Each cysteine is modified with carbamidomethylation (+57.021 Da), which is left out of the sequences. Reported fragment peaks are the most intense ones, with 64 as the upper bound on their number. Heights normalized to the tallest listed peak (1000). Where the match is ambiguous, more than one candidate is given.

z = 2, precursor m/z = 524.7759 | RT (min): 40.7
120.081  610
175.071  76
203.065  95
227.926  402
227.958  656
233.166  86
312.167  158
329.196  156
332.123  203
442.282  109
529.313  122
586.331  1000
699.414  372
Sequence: DSFLGSIPGR - 0.99
PTMs: none | Monoisotopic mass: 1047.5349 Da | Precursor error: +2.2 ppm | Cleavages seen: 6 of 9 | Protein: Isoleucine--tRNA ligase, mitochondrial (Iars2, A0AAX6RWD2) | Neutral mass: 1047.537 Da | Residues whose order the peaks leave open: D1-S2, P8-R10
Matched peaks:
329.196  y3
442.282  y4
529.313  y5
586.331  y6
699.414  y7
203.065  b2
312.167  y3-NH3
332.123  b3-H2O
175.071  a2
120.081  imm. F

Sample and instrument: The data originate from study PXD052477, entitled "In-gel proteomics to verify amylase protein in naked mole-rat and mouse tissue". The study covers Mus musculus and Heterocephalus glaber. Experimental condition: extract: in-gel tryptic digest. The proteins had been digested by trypsin. MS/MS on Orbitrap Exploris 480, fragmentation by HCD.